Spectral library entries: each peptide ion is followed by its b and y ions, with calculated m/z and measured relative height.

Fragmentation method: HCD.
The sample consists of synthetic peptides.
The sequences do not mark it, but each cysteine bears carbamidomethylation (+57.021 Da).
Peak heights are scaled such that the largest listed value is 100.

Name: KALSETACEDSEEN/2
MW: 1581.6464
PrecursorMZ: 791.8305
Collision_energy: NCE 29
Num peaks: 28
133.06 100 y1+
200.14 8 b2+
262.10 56 y2+
313.22 37 b3+
391.15 10 y3+
400.26 16 b4+
431.21 5 b8++
478.18 10 y4+
495.73 5 b9++
529.30 41 b5+
553.25 19 b10++
593.20 7 y5+
596.76 26 b11++
630.35 37 b6+
661.28 15 b12++
701.38 69 b7+
722.25 8 y6+
725.80 8 b13++
861.41 42 b8+
882.28 11 y7+
953.32 4 y8+
990.46 41 b9+
1054.36 3 y9+
1105.48 59 b10+
1192.52 29 b11+
1270.44 1 y11+
1321.56 38 b12+
1450.60 4 b13+

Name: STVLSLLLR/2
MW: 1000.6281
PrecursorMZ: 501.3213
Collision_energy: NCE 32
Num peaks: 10
175.12 11 y1+
189.09 23 b2+
288.16 14 b3+
288.20 7 y2+
401.24 2 b4+
401.29 13 y3+
514.37 18 y4+
601.40 100 y5+
714.49 99 y6+
813.56 44 y7+

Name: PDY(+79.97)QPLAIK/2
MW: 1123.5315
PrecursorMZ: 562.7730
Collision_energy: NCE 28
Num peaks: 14
147.11 100 y1+
213.09 24 b2+
260.20 69 y2+
331.23 35 y3+
456.12 27 b3+
541.37 45 y5+
584.18 89 b4+
669.43 3 y6+
681.23 18 b5+
794.31 35 b6+
865.35 77 b7+
912.46 34 y7+
978.43 21 b8+
1027.49 62 y8+

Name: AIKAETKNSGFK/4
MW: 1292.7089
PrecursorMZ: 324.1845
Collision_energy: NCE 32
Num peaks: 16
147.11 100 y1+
185.13 12 b2+
294.18 55 y2+
313.22 4 b3+
340.69 7 y6++
351.20 51 y3+
391.21 31 y7++
438.23 77 y4+
455.74 5 y8++
491.25 25 y9++
552.28 98 y5+
555.30 29 y10++
680.37 30 y6+
781.42 58 y7+
910.46 18 y8+
981.50 31 y9+

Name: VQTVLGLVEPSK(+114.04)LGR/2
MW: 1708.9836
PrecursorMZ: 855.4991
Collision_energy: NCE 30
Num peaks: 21
175.12 3 y1+
228.13 25 b2+
232.14 5 y2+
329.18 28 b3+
345.22 3 y3+
428.25 11 b4+
541.33 4 b5+
598.36 3 b6+
641.88 4 y11++
711.44 6 b7+
741.94 4 y13++
771.45 55 y6+
805.96 2 y14++
810.51 2 b8+
900.49 54 y7+
999.56 60 y8+
1112.64 22 y9+
1169.66 100 y10+
1282.75 51 y11+
1381.82 10 y12+
1482.86 15 y13+

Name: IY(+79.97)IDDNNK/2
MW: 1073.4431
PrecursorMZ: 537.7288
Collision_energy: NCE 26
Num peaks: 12
147.11 18 y1+
261.16 6 y2+
357.12 100 b2+
375.20 15 y3+
470.21 15 b3+
490.23 16 y4+
585.23 14 b4+
605.25 37 y5+
700.26 10 b5+
718.34 98 y6+
928.34 4 b7+
961.37 65 y7+

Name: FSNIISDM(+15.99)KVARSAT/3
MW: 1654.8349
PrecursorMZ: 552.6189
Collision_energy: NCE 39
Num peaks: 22
191.10 1 y2+
235.11 38 b2+
349.15 25 b3+
366.72 9 y7++
434.24 33 y4+
440.24 32 y8++
462.23 8 b4+
497.75 9 y9++
505.27 87 y5+
541.27 39 y10++
575.32 1 b5+
597.81 24 y11++
604.34 100 y6+
654.35 5 y12++
711.37 3 y13++
732.44 41 y7+
754.89 4 y14++
879.47 12 y8+
994.50 9 y9+
1081.53 36 y10+
1194.61 13 y11+
1307.70 1 y12+